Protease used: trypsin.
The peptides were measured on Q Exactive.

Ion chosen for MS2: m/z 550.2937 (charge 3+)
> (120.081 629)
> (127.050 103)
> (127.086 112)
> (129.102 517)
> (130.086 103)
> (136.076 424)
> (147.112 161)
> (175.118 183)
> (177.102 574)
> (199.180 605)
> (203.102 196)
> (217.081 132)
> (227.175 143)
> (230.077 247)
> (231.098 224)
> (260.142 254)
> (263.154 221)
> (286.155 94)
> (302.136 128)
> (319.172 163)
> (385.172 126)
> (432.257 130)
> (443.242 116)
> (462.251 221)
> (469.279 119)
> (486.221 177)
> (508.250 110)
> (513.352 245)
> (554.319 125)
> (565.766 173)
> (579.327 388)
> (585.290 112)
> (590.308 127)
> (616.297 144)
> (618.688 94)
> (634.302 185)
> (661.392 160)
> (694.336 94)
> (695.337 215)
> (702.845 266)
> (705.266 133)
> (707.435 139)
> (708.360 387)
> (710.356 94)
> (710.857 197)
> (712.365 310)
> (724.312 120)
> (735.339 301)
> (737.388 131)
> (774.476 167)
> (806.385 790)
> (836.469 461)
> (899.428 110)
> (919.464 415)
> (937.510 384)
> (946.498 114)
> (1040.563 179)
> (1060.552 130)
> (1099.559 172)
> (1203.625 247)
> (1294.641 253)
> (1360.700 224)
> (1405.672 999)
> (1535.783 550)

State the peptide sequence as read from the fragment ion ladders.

The precursor ion (m/z 550.2937, charge 3+) has a neutral mass of 1647.859 Da.

From the C-terminus, the y series, with water plus one proton (19.018) as its origin:
y1 175.118: +156.100 = R
y3 319.172: +144.054 = a gap that could be G + S
y4 432.257: +113.085 = L/I
y5 579.327: +147.070 = F
y6 708.360: +129.033 = E
y7 836.469: +128.109 = K
y8 937.510: +101.041 = T
y 1294.641: +357.131 = an unresolved gap
y 1535.783: +241.142 = a gap that could be L/I + Q
From the last y ion to the intact peptide (MH+): 113.08 = L/I

Reading from the N-terminal end, the b series starts at a proton (1.007):
b2 227.175: +226.168 = tentatively L/I + L/I
b 712.365: +485.190 = an unresolved gap

Between the cleavages of b 227.175 and y 1535.783, by the precursor mass: 113.08 = L/I
Between the cleavages of b 227.175 and y 1294.641, by the precursor mass: 128.06 = Q

Result: LLQ<gap 357.131>TKEFL<gap 144.054>R, incomplete where a mass is shown. Read L as L or I.

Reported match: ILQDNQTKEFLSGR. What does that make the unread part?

Gap 357.131 -> DNQ (357.128)
Gap 144.054 -> SG (144.053)
Peptide mass: 1647.858 Da (calculated).

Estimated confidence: confident, 99%
Annotated peaks:
y1+	175.118
y3+	319.172
y4+	432.257
y5+	579.327
y6+	708.360
y7+	836.469
y8+	937.510
y10++	590.308
y11+	1294.641
y13+	1535.783
b2+	227.175
b6+	712.365
y12-NH3+	1405.672
y12-H2O++	702.845
b6-NH3+	695.337
b8-H2O++	462.251
a2+	199.180
internal DN	230.077
Imm-F	120.081
Likely interfering peptide: ILTDYGFEGHPLRK, 3+, precursor 549.29. Ions: y1+ 147.112, y4+ 513.352, y6+ 707.435, y9+ 1040.563, y10+ 1203.625